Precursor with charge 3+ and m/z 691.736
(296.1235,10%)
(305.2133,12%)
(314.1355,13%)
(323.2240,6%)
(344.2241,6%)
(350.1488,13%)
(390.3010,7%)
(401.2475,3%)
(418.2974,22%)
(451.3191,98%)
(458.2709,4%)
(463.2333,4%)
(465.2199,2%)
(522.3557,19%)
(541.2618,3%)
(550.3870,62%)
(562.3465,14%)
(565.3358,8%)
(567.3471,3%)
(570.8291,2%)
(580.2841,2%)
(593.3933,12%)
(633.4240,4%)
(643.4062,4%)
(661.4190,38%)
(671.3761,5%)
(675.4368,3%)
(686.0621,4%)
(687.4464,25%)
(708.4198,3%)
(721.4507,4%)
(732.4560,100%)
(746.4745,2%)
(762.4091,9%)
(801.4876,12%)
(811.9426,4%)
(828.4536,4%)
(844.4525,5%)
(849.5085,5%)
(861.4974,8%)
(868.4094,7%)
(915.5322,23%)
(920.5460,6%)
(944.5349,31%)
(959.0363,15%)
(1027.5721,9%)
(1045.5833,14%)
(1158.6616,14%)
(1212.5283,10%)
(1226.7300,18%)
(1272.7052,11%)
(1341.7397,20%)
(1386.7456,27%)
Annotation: y1 451.32; y2 550.39; y3 687.45; y3^2+ 344.22; y4 801.49; y4^2+ 401.25; y5 915.53; y5^2+ 458.27; y7^2+ 565.34; y9 1341.74; y9^2+ 671.38; y13^2+ 828.45; b1 418.30; b3 562.35; b4 661.42; b5 732.46; b7 944.53; b8 1045.58; b9 1158.66; b10 1272.71; b11 1386.75; b12^2+ 762.41; b13^2+ 811.94; b4-H2O 643.41; b8-H2O 1027.57; a1 390.30; a4 633.42; p-NH3^3+ 686.06; internal PDT-H2O 296.12; internal PDT 314.14; internal NNHV 465.22; internal PDTIN 541.26; whole tag 305.21
Proposed sequence: [+304.2071]-IGSVAPDTINNHVK[+304.2071] - confident
Chemical formula: C79[13C]14H155N21[15N]4O27; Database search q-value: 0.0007; Organism: Homo sapiens; Measured neutral mass: 2072.186 Da; Stretches of unproven order: G2-S3, P6-D7

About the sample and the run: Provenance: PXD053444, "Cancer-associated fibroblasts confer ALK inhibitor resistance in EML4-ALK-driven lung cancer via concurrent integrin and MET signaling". The sample was prepared from Homo sapiens. Sample details: run type: fraction series; extract: whole proteome (no phospho-enrichment); tmt channels: vehicle (DMSO) or ALK inhibitor (AL1), monoculture or coculture with fibroblasts, 4 replicates each; fraction: 17. Digestion: trypsin. The instrument in this experiment was Q Exactive.